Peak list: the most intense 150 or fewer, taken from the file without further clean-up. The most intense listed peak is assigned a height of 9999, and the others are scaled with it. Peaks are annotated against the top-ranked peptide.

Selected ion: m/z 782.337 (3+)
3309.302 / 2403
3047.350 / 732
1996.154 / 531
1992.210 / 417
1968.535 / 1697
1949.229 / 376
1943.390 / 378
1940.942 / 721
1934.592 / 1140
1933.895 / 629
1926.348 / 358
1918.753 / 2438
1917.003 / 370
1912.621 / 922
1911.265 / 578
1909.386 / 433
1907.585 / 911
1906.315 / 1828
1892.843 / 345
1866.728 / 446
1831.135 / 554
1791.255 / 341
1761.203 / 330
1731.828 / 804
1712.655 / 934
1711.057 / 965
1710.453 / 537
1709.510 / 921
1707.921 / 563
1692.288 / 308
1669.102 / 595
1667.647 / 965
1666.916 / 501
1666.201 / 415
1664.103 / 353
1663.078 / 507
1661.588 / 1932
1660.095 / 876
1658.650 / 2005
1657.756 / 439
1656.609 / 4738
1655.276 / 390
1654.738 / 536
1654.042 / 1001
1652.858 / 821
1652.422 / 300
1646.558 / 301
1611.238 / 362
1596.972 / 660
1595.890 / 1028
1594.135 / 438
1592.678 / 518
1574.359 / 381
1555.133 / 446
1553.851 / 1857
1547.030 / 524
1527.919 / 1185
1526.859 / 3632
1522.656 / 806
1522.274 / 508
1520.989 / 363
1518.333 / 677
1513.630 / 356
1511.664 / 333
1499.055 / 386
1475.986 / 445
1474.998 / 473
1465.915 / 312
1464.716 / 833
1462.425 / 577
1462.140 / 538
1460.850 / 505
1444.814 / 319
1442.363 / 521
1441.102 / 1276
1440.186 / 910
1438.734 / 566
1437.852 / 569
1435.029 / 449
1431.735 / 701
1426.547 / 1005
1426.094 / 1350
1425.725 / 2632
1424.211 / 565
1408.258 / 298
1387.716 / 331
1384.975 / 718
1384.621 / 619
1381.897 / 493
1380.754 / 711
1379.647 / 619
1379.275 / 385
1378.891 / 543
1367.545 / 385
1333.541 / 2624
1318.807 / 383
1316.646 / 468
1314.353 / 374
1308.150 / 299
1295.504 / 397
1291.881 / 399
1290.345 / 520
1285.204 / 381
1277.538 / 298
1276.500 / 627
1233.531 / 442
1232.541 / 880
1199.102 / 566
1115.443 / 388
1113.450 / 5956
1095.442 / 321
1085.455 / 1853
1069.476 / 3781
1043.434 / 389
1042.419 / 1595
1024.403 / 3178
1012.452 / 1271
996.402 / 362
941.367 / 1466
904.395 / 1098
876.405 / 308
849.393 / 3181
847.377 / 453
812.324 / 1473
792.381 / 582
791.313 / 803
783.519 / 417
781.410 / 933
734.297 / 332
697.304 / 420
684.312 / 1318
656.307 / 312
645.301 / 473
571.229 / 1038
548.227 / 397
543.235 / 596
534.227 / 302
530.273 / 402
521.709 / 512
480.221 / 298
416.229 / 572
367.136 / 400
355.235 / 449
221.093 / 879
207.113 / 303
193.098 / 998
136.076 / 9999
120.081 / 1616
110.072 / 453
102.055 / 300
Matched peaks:
  136.076 Imm-Y
  1113.450 b_9
  1069.476 y_9
  849.393 y_7
  1024.403 b_8-H2O
  1333.541 b_11
  1085.455 a_9
  120.081 Imm-F
  1042.419 b_8
  812.324 b_6
  941.367 b_7
  1012.452 y_8
  1232.541 y_10
  1276.500 b_10
  792.381 y_6
  416.229 y_3
  521.709 b_8++
  645.301 y_5
  110.072 Imm-H
  697.304 b_5
  530.273 y_4
  367.136 int(DNH)
  548.227 b_9-H2O++
  1095.442 b_9-H2O
  102.055 Imm-E
  480.221 int(DNHI)
Best hit: FDRYDDETAYGYGFDNHIF
Confidence: almost certain, 99%
Elemental formula: C108H137N25O35; Matched intensity: 33%; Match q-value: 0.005; Source protein: Neuropeptide-like protein nlp-8 (nlp-8, Q93409); Position in protein: 65-83; Species: Caenorhabditis elegans; Stretches of unproven order: F1-D5, H17-F19

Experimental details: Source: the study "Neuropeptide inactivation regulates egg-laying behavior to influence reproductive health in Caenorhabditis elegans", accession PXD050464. The sample was obtained from Caenorhabditis elegans. The study uses mass spectrometry-based peptidomics of whole C. elegans to screen for neuropeptidases and profile their in vivo specificity against endogenous neuropeptides. NEP-2, a neprilysin ortholog, was identified as regulating specific neuropeptides, including those of the egg-laying circuit. Recorded for this sample: material: whole worms (adult hermaphrodites); time: day 2 adult; extract: acidified methanol, hexane delipidated, size-exclusion >700 Da, C18 desalted (endogenous peptides). Prep note: protease digestion skipped. Mass spectrometer: Q Exactive.